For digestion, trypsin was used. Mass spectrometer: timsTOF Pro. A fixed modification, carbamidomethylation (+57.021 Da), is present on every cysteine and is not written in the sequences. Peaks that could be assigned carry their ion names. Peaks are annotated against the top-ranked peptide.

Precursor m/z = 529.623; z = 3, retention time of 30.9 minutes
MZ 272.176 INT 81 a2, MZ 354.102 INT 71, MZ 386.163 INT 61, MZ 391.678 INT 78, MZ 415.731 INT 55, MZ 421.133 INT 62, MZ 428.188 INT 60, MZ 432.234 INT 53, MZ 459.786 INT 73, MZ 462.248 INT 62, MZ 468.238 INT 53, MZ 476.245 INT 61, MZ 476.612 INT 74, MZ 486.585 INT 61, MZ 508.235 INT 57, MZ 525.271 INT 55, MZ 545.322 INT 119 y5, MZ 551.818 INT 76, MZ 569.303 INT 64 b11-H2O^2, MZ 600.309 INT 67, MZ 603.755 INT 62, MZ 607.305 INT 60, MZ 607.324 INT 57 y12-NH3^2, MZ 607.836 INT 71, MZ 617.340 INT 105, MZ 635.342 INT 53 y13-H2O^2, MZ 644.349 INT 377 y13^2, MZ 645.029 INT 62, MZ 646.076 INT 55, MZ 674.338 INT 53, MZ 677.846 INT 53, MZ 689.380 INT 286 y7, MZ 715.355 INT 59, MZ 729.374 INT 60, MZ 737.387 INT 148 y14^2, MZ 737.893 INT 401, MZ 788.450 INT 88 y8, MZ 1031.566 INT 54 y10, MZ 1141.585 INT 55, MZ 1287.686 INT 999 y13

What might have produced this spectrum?
IWGQADKVGSLEVGK
ID confidence: 99%
Other contenders: none

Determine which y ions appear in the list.
y5, y7, y8, y10, y13 and y14.

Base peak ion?
The ion at m/z 1287.686 is y13, corresponding to the last 13 residues (GQADKVGSLEVGK), charge 1+.

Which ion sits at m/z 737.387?
m/z 737.387: y14^2, the last 14 residues (WGQADKVGSLEVGK), charge 2+.

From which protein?
Imidazolonepropionase related amidohydrolase (CCNA_02051, A0A0H3C8U8), residues 382 to 396.